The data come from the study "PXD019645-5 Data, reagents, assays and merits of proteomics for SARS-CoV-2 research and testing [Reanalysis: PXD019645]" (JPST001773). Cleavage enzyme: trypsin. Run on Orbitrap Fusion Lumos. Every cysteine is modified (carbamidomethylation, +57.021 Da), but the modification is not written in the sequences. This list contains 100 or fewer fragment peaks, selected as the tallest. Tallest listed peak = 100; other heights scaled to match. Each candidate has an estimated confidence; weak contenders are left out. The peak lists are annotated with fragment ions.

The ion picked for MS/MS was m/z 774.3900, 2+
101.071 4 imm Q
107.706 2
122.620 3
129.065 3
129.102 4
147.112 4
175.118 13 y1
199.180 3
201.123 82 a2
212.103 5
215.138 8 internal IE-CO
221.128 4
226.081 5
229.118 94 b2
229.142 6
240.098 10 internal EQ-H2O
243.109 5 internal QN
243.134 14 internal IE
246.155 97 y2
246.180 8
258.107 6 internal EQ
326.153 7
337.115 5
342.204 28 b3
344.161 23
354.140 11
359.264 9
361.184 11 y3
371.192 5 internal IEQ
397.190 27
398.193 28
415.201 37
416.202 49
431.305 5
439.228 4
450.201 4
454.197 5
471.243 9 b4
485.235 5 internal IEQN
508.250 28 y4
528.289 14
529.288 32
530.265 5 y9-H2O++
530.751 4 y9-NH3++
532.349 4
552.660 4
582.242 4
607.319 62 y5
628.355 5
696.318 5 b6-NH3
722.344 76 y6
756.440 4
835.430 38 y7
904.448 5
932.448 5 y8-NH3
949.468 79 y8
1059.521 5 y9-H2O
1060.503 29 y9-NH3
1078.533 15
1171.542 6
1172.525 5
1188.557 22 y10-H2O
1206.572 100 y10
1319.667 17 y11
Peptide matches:
#1 DLIEQNIDVFDAR (0.99)
Theoretical neutral mass: 1546.7627 Da | Mass error: +1.8 ppm | Intensity explained: 71% | Precursor neutral mass: 1546.765 Da | Order not fixed by the main ion series: D1-L2